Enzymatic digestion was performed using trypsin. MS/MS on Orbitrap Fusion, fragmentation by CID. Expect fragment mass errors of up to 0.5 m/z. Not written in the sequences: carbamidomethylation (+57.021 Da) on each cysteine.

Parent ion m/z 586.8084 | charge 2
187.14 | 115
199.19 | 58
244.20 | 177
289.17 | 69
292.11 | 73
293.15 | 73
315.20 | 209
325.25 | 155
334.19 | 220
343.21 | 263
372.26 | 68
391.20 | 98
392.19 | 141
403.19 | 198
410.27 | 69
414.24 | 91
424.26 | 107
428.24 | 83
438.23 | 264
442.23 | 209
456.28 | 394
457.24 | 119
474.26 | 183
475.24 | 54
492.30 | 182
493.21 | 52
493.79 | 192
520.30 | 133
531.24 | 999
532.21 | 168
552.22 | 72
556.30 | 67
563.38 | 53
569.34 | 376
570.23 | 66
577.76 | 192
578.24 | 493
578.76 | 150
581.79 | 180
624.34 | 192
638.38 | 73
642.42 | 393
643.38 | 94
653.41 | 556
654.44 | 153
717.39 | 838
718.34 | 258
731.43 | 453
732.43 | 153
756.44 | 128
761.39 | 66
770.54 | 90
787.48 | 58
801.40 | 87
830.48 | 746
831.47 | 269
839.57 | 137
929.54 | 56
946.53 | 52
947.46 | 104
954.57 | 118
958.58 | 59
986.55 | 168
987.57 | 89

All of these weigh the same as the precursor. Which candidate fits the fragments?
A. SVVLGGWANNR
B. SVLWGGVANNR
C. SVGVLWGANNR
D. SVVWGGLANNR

C, sequence SVGVLWGANNR. Looking at matched b and y ions, we get 9 for A, 8 for B, 15 for C and 7 for D.

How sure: 99%
Assigned peaks:
b(2)	187.14
b(3)	244.20
y(2)	289.17
a(4)	315.20
b(4)-H2O	325.25
b(4)	343.21
y(3)	403.19
b(5)-H2O	438.23
b(5) or y(4)-H2O	456.28
y(4)	474.26
y(4) isotope	475.24
y(9) 2+	493.79
y(5)	531.24
y(5) isotope	532.21
parent-H2O 2+	578.24
b(6)-H2O	624.34
b(6)	642.42
b(6) isotope	643.38
y(6)	717.39
y(6) isotope	718.34
b(8)	770.54
y(7)	830.48
y(7) isotope	831.47
y(8)	929.54
y(9)	986.55
y(9) isotope	987.57